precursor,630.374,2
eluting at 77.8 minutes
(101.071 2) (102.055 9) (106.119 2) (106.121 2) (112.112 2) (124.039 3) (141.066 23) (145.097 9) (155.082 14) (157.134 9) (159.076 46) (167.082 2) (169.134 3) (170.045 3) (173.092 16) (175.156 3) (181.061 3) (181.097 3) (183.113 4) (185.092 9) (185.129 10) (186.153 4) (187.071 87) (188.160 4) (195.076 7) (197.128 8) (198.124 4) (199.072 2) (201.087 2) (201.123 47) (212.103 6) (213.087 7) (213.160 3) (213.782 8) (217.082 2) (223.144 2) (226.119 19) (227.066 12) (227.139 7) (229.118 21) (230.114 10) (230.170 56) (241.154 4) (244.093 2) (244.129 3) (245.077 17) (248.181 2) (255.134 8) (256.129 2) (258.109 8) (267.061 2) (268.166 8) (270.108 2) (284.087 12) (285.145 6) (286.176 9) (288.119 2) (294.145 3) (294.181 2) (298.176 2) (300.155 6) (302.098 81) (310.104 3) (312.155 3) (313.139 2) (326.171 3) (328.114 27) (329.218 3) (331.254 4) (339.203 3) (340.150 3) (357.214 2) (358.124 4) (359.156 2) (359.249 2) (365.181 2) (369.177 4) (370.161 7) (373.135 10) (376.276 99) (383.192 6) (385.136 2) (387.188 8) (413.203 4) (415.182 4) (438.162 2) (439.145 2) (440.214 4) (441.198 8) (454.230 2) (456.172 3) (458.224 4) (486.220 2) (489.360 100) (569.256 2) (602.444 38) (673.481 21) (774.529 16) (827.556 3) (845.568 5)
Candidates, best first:
#1 GEDLATAILK(+229.16) - confident, 99%
Mods: a TMT 6/10/11-plex tag on K10
Chemical formula: C53[13C]4H99N12[15N]O18
Bonds covered: 8 of 9
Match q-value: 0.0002
Organism: Drosophila melanogaster
Precursor neutral mass: 1258.733 Da
Residues the ladder does not order: G1-E2
Fragment ions: 102.055 (E immonium), 145.097 (internal AT-CO), 155.082 (internal AT-H2O), 157.134 (internal LA-CO), 159.076 (a2), 173.092 (internal AT), 185.129 (internal LA), 187.071 (b2), 201.123 (internal DL-CO), 217.082 (internal ED-CO), 226.119 (internal ATA-H2O), 227.066 (internal ED-H2O), 229.118 (internal DL), 230.170 (tag ion), 244.129 (internal ATA), 245.077 (internal ED), 268.166 (internal LAT-H2O), 284.087 (b3-H2O), 286.176 (internal LAT), 300.155 (internal DLA), 302.098 (b3), 357.214 (internal LATA), 359.249 (y1-NH3), 376.276 (y1), 387.188 (a4), 415.182 (b4), 458.224 (a5), 486.220 (b5), 489.360 (y2), 569.256 (b6-H2O), 602.444 (y3), 673.481 (y4), 774.529 (y5), 827.556 (y6-H2O), 845.568 (y6)

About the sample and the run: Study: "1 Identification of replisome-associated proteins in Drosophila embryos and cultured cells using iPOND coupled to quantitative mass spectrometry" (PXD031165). The material is from Drosophila melanogaster. Experimental condition: material: whole embryos; time: 3-5 h after egg laying (post-MZT); extract: iPOND streptavidin pull-down of EdU-labelled nascent chromatin; multiplexed conditions: EdU pulse and thymidine chase replicates. The proteins were cleaved with trypsin. The technique used to fragment the peptides was HCD.